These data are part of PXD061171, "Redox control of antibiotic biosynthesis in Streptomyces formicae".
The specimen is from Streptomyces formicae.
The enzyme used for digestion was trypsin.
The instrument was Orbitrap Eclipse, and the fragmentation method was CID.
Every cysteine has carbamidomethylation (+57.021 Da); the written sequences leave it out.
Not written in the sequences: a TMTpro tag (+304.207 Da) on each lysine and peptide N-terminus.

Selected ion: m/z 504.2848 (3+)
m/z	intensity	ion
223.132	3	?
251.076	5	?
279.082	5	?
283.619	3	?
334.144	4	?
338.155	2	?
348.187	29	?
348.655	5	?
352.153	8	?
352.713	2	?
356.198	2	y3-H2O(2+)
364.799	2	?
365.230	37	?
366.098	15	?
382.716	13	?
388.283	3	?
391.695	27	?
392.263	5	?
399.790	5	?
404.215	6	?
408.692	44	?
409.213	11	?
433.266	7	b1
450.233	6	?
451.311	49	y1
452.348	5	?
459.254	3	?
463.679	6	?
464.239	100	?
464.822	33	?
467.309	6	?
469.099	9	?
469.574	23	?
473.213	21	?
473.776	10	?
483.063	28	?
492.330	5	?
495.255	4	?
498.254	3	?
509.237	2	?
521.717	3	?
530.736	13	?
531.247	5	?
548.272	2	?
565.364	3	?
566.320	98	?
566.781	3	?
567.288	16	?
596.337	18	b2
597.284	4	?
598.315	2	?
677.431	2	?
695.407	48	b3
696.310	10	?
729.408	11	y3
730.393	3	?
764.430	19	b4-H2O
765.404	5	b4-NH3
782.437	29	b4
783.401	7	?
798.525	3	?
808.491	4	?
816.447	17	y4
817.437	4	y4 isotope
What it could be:
1. QYVSYDK (prob. 0.99)
Theoretical neutral mass: 1509.8324 Da; Mass error: +0.1 ppm; Share of listed intensity explained: 24%; Protein match: Putative secreted protease (KY5_3060c, A0A291Q939); Observed mass: 1509.833 Da